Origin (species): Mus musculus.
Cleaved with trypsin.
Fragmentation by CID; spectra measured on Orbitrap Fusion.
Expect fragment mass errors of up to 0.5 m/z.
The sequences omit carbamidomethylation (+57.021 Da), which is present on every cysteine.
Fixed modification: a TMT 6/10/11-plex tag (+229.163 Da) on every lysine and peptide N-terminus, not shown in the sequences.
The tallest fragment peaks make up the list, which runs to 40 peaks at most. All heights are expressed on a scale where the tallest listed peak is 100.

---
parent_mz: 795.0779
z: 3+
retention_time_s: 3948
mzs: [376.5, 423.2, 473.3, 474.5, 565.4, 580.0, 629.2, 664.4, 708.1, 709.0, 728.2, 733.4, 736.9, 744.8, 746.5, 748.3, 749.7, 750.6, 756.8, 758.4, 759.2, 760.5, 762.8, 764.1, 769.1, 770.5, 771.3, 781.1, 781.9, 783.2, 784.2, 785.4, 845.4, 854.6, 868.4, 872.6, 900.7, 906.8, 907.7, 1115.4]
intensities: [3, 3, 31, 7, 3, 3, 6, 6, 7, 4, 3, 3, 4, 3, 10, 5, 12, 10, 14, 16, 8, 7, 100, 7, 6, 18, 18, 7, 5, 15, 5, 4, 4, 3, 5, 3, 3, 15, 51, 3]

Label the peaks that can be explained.
473.3 -> y2, 771.3 -> y4, 868.4 -> y5, 845.4 -> b3, 664.4 -> b8^2, 708.1 -> b9^2, 758.4 -> b10^2, 872.6 -> b12^2, 749.7 -> b10-18^2, 906.8 -> b13-98^2, 762.8 -> precursor-98^3, 474.5 -> y2 M+1

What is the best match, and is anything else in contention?
EKEPGEQASTPMS(ph)PK (firm, 99%)

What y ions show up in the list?
y2, y4 and y5.

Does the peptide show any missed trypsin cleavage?
1 skipped, after K2.

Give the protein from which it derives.
Huntingtin (Htt, P42859), residues 1167 to 1181.